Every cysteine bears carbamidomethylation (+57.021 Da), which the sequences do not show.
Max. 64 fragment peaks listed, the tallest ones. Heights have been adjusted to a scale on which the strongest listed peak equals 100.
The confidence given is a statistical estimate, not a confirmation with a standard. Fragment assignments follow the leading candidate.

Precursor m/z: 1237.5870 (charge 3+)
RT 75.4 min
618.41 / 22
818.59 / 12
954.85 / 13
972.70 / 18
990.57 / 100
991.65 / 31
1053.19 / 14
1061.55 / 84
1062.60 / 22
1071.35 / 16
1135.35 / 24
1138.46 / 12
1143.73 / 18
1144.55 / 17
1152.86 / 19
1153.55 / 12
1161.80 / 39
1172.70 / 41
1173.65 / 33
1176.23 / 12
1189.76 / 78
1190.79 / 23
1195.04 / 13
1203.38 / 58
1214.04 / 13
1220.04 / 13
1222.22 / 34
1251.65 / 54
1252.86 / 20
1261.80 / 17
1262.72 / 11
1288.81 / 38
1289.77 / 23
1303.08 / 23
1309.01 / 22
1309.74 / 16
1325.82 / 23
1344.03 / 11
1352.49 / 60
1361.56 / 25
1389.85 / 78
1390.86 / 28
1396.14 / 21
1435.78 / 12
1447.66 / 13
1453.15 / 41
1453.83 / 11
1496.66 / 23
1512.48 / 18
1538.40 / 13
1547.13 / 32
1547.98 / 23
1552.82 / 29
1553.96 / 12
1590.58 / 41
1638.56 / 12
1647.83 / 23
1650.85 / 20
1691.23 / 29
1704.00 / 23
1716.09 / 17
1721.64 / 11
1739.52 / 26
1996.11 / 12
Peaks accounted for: 618.41 -> y6, 818.59 -> y8, 954.85 -> b21++, 972.70 -> y10-H2O, 990.57 -> y10, 991.65 -> y10 M+1, 1061.55 -> y11, 1062.60 -> y11 M+1, 1138.46 -> y23++, 1161.80 -> b24++, 1172.70 -> y12-NH3, 1173.65 -> y12-NH3 M+1, 1189.76 -> y12, 1190.79 -> y12 M+1, 1203.38 -> b25-H2O++, 1251.65 -> b13, 1261.80 -> b26++, 1288.81 -> y13, 1289.77 -> y13 M+1, 1309.01 -> y26++, 1325.82 -> b27++, 1352.49 -> y27++, 1361.56 -> b28++, 1389.85 -> y14, 1390.86 -> y14 M+1, 1396.14 -> y28++, 1435.78 -> b15, 1453.15 -> y29++, 1496.66 -> y30++, 1547.13 -> y31++ or b32++, 1552.82 -> y15, 1553.96 -> y15 M+1, 1590.58 -> y32++, 1638.56 -> b34-H2O++ or y33-H2O++, 1650.85 -> b17, 1691.23 -> y34++, 1704.00 -> b35++, 1716.09 -> y16, 1739.52 -> b36++
Best match: VSGSSNSTSNSSRPSTNSGGGSYYTVQAGDSLSLIASK, probability 99%
Formula: C151H244N46O63 | Calculated monoisotopic mass: 3709.7303 Da | Precursor mass error: +2.4 ppm | Share of listed intensity explained: 76% | Bonds covered: 22 of 37 | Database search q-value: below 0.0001 | Measured neutral mass: 3709.739 Da | Residues the ladder does not order: V1-S4, S5-N6, S7-T8, P14-S15, T16-N17, S18-G21, G29-D30, S31-L32, S33-I35, S37-K38

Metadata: Species of origin: Staphylococcus aureus subsp. aureus str. Newman. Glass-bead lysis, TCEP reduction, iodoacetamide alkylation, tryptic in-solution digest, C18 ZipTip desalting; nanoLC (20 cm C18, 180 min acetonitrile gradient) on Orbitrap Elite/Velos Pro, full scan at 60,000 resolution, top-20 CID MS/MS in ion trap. Experimental condition: strain: Newman; material: cells; medium: chemically defined medium without methionine; treatment: methionine addition after methionine deprivation; dose: 10 mM methionine; time: 240 min after methionine addition; method: Orbitrap Elite, label-free. Protease used: trypsin. Fragmentation by CID. The fragment scans are low resolution (about ±0.5 m/z).